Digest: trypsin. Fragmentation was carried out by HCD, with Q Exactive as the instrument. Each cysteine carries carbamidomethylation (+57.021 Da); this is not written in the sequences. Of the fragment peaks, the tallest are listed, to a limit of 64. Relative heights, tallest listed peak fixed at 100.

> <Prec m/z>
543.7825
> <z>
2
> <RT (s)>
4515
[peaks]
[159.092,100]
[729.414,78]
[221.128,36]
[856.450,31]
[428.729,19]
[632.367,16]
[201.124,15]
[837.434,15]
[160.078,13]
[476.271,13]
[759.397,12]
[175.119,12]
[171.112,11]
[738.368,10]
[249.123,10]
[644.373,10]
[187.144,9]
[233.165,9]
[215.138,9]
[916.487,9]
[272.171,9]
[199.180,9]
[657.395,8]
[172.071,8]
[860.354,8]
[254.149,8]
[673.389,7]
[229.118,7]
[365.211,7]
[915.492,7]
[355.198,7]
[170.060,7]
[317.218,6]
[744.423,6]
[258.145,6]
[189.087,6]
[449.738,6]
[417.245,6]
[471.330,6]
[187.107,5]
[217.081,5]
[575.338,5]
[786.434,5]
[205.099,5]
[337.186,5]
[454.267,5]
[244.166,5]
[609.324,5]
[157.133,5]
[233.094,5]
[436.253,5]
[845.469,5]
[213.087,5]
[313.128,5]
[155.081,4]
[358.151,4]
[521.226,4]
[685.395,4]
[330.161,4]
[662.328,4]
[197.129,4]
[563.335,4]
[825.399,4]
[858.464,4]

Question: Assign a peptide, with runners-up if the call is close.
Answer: GNWPGVTVEK
Confidence in the match: high
Close rivals: none close

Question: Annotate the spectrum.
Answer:
imm W: 159.092
b2: 172.071
internal PGV: 254.149
y2-H2O: 258.145
internal PGVT: 355.198
b3: 358.151
y7(2+): 365.211
y8-NH3(2+): 449.738
internal PGVTV: 454.267
y4: 476.271
y5: 575.338
y6: 632.367
y7: 729.414
y8: 915.492

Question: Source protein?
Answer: Ferrous iron transport protein B (feoB, O67296), residues 31 to 40.

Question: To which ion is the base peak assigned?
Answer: m/z 159.092 is imm W: the immonium ion of tryptophan.

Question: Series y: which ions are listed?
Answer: y4, y5, y6, y7 and y8.

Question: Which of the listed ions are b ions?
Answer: b2 and b3.